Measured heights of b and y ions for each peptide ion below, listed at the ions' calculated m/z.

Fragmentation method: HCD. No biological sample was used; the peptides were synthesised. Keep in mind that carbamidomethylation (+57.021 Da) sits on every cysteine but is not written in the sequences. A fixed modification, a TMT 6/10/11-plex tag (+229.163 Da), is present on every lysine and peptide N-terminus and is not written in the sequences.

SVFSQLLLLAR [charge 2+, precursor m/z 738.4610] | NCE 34
175.119 = 100 [y1],
246.156 = 15 [y2],
317.202 = 97 [b1],
359.240 = 17 [y3],
416.271 = 74 [b2],
472.324 = 17 [y4],
563.339 = 43 [b3],
585.408 = 20 [y5],
650.371 = 20 [b4],
698.492 = 16 [y6],
778.430 = 79 [b5],
826.551 = 17 [y7],
891.514 = 99 [b6],
913.583 = 47 [y8],
1004.598 = 88 [b7],
1060.651 = 86 [y9],
1117.682 = 51 [b8],
1159.720 = 49 [y10],
1230.766 = 26 [b9],
1301.803 = 23 [b10]

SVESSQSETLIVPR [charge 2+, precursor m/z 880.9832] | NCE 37
175.119 = 48 [y1],
272.172 = 99 [y2],
317.202 = 100 [b1],
371.240 = 35 [y3],
416.271 = 48 [b2],
484.324 = 15 [y4],
545.313 = 76 [b3],
597.408 = 16 [y5],
632.345 = 35 [b4],
698.456 = 46 [y6],
719.377 = 28 [b5],
827.499 = 6 [y7],
847.436 = 57 [b6],
914.531 = 21 [y8],
934.468 = 29 [b7],
1042.589 = 15 [y9],
1063.510 = 41 [b8],
1129.621 = 28 [y10],
1164.558 = 52 [b9],
1216.653 = 70 [y11],
1277.642 = 35 [b10],
1345.696 = 44 [y12],
1390.726 = 24 [b11],
1444.764 = 33 [y13],
1489.795 = 11 [b12],
1586.848 = 25 [b13]

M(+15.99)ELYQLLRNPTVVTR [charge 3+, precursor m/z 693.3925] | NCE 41
175.119 = 31 [y1],
276.167 = 4 [y2],
336.706 = 1 [y6++],
375.235 = 4 [y3],
377.206 = 2 [b1],
471.778 = 1 [y8++],
474.303 = 3 [y4],
506.248 = 3 [b2],
528.320 = 2 [y9++],
575.351 = 3 [y5],
619.332 = 5 [b3],
648.891 = 2 [y11++],
672.404 = 100 [y6],
703.887 = 1 [b9++],
730.423 = 2 [y12++],
782.396 = 2 [b4],
786.447 = 11 [y7],
786.965 = 5 [y13++],
802.937 = 1 [b11++],
851.486 = 6 [y14++],
852.471 = 2 [b12++],
910.454 = 2 [b5]

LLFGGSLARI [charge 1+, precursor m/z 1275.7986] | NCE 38
288.203 = 6 [y2],
343.254 = 100 [b1],
359.240 = 9 [y3],
456.338 = 86 [b2],
472.324 = 5 [y4],
603.407 = 51 [b3],
616.378 = 4 [y6],
660.428 = 32 [b4],
673.399 = 8 [y7],
717.450 = 29 [b5],
804.482 = 70 [b6],
820.468 = 8 [y8],
917.566 = 35 [b7],
933.552 = 5 [y9],
988.603 = 34 [b8],
1144.704 = 24 [b9]

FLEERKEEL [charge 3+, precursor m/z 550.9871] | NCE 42
132.102 = 22 [y1],
377.239 = 100 [b1],
452.277 = 25 [y5++],
452.758 = 19 [b5++],
490.323 = 81 [b2],
516.798 = 81 [y6++],
581.319 = 17 [y7++],
619.365 = 91 [b3],
637.861 = 16 [y8++],
748.408 = 92 [b4],
904.509 = 8 [b5],
1161.631 = 3 [y7]

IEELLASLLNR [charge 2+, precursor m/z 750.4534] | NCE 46
175.119 = 61 [y1],
289.162 = 12 [y2],
343.254 = 32 [b1],
402.246 = 9 [y3],
472.297 = 41 [b2],
515.330 = 7 [y4],
601.339 = 92 [b3],
673.399 = 11 [y6],
714.424 = 100 [b4],
786.483 = 8 [y7],
827.508 = 48 [b5],
898.545 = 28 [b6],
899.567 = 21 [y8],
985.577 = 14 [b7],
1028.610 = 10 [y9],
1157.652 = 9 [y10]

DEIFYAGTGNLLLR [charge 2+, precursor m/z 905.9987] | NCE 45
175.119 = 58 [y1],
288.203 = 7 [y2],
345.197 = 75 [b1],
401.287 = 6 [y3],
474.240 = 100 [b2],
514.371 = 4 [y4],
587.324 = 44 [b3],
628.414 = 2 [y5],
685.436 = 4 [y6],
734.392 = 48 [b4],
786.483 = 2 [y7],
843.505 = 5 [y8],
897.456 = 20 [b5],
914.542 = 7 [y9],
968.493 = 9 [b6],
1025.514 = 5 [b7],
1077.605 = 6 [y10],
1126.562 = 1 [b8],
1183.583 = 2 [b9],
1224.674 = 5 [y11],
1297.626 = 3 [b10],
1337.758 = 3 [y12],
1466.800 = 4 [y13]

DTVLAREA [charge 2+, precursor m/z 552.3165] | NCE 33
219.098 = 10 [y2],
345.197 = 79 [b1],
375.199 = 8 [y3],
443.271 = 100 [b6++],
446.245 = 34 [b2],
507.793 = 33 [b7++],
545.313 = 58 [b3],
559.320 = 9 [y5],
658.388 = 49 [y6],
729.434 = 19 [b5],
759.436 = 35 [y7]

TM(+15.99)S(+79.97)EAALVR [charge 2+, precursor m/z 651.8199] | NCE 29
175.119 = 100 [y1],
274.187 = 20 [y2],
331.218 = 17 [b1],
387.271 = 32 [y3],
458.309 = 30 [y4],
478.253 = 7 [b2],
529.346 = 43 [y5],
645.252 = 2 [b3],
658.388 = 57 [y6],
774.294 = 5 [b4],
825.387 = 3 [y7],
845.331 = 11 [b5],
916.368 = 19 [b6],
1029.453 = 12 [b7],
1128.521 = 14 [b8]

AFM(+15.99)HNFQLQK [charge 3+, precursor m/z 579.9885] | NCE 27
252.671 = 2 [y2++],
301.207 = 1 [b1],
309.213 = 2 [y3++],
366.689 = 15 [b4++],
373.242 = 4 [y4++],
376.276 = 36 [y1],
423.710 = 100 [b5++],
446.776 = 3 [y5++],
448.276 = 4 [b2],
497.244 = 66 [b6++],
503.798 = 3 [y6++],
504.334 = 76 [y2],
561.274 = 81 [b7++],
572.327 = 6 [y7++],
595.311 = 13 [b3],
617.418 = 77 [y3],
617.816 = 28 [b8++],
681.845 = 7 [b9++],
732.370 = 12 [b4],
745.477 = 37 [y4],
846.413 = 4 [b5],
892.545 = 23 [y5],
993.481 = 2 [b6],
1006.588 = 5 [y6]

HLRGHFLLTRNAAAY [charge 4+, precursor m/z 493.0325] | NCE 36
182.081 = 92 [y1],
253.118 = 18 [y2],
277.503 = 1 [b5+++],
318.711 = 4 [b3++],
347.222 = 2 [b4++],
367.229 = 2 [b1],
415.751 = 27 [b5++],
480.313 = 1 [b2],
487.632 = 15 [b10+++],
489.285 = 26 [b6++],
525.646 = 35 [b11+++],
545.827 = 16 [b7++],
549.325 = 60 [b12+++],
573.004 = 100 [b13+++],
596.683 = 34 [b14+++],
602.369 = 8 [b8++],
652.893 = 3 [b9++],
665.337 = 1 [y6],
730.944 = 2 [b10++],
823.484 = 4 [b12++],
859.002 = 7 [b13++],
879.468 = 5 [y8]

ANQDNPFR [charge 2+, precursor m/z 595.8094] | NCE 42
175.119 = 79 [y1],
301.207 = 28 [b1],
322.187 = 5 [y2],
415.250 = 26 [b2],
419.240 = 34 [y3],
533.283 = 100 [y4],
543.309 = 20 [b3],
648.310 = 6 [y5],
658.336 = 85 [b4],
772.379 = 57 [b5],
776.369 = 4 [y6],
869.431 = 4 [b6],
890.411 = 10 [y7]